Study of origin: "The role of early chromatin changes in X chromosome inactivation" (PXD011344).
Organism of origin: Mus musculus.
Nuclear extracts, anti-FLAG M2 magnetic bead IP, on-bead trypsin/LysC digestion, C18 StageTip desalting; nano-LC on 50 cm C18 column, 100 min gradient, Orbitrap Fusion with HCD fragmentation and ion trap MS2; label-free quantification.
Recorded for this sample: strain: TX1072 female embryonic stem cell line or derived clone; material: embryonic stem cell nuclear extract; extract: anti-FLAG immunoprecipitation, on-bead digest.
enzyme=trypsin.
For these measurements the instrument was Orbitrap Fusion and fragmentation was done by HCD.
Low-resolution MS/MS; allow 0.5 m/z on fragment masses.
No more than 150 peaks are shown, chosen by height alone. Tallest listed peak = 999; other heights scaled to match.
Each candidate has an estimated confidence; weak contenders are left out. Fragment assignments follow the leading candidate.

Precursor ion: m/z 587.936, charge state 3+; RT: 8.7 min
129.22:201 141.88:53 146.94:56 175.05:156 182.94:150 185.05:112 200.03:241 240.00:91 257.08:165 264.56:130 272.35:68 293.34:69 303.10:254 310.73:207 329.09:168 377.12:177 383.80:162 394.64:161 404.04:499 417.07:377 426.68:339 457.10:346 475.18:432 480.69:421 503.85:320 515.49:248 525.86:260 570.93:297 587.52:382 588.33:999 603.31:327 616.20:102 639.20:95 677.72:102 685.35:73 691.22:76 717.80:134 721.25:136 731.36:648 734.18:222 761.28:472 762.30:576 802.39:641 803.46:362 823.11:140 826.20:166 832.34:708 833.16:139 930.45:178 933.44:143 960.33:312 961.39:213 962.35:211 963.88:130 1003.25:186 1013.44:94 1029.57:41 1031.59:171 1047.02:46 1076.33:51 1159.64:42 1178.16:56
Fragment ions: 175.05 is y1 +R | 303.10 is y2 +Q | 404.04 is y3 +T | 475.18 is y4 +A | 603.31 is y5 +Q | 731.36 is y6 +Q | 802.39 is y7 +A | 930.45 is y8 +Q | 761.28 is b7 | 832.34 is b8 +A | 417.07 is b8++ | 960.33 is b9 +Q | 480.69 is b9++ | 1159.64 is b11 +AQ | 721.25 is b14-H2O++ | 803.46 is y7 iso1 | 833.16 is b8 iso1 | 961.39 is b9 iso1
Match: ERGEDCAAQAQQATQR [99%]
Calculated monoisotopic mass: 1760.7860 Da; Matched intensity: 43%; Cleavages seen: 9 of 15; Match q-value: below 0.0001; Protein match: Leucine zipper putative tumor suppressor 2 (Lzts2, Q91YU6); Species: Mus musculus